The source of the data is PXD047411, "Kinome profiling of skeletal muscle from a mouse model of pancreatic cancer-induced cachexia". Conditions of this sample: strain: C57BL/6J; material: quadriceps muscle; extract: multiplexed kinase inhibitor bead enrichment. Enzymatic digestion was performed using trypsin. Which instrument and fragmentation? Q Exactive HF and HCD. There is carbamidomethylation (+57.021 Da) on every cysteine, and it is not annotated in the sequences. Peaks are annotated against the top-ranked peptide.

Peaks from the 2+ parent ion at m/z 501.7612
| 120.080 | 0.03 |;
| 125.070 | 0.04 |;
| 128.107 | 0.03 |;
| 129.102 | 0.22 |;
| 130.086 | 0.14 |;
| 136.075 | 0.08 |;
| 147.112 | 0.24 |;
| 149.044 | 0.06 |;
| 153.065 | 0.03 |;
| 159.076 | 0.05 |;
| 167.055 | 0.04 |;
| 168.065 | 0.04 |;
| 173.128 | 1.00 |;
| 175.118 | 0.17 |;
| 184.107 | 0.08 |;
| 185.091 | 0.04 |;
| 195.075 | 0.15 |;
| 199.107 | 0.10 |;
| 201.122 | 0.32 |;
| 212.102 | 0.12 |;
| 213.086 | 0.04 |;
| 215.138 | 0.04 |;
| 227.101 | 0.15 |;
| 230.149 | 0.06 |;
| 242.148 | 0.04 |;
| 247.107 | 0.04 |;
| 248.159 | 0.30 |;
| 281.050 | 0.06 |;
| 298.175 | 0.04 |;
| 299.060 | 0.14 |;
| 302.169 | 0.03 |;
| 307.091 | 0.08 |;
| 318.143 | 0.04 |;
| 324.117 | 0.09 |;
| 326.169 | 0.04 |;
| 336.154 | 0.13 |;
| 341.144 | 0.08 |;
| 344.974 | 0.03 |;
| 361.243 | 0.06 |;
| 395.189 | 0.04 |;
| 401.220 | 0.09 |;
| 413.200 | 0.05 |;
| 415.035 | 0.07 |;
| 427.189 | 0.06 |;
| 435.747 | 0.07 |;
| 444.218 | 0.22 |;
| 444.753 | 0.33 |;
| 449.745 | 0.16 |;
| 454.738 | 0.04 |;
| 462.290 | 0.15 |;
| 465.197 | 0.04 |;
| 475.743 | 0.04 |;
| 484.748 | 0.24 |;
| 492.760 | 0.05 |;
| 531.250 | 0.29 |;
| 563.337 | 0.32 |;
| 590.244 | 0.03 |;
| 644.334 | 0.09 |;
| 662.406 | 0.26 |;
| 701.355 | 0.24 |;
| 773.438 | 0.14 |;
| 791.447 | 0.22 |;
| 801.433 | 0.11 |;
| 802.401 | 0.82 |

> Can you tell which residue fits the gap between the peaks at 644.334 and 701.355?
The separation is 57.021, consistent with glycine (G) at residue mass 57.021.

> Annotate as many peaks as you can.
y_1 175.118, y_4 444.218, y_5 531.250, y_6 644.334, y_7 701.355, y_8 802.401, b_2 201.122, b_3 302.169, y_4-17 427.189, a_2 173.128, p-18(2+) 492.760, internal-LSP 298.175

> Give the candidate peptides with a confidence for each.
TVTGLSPGDR (prob. 0.99)

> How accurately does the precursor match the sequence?
Using the theoretical m/z of 501.7644, one obtains an error of -6.3 ppm.

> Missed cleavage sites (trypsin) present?
There are none.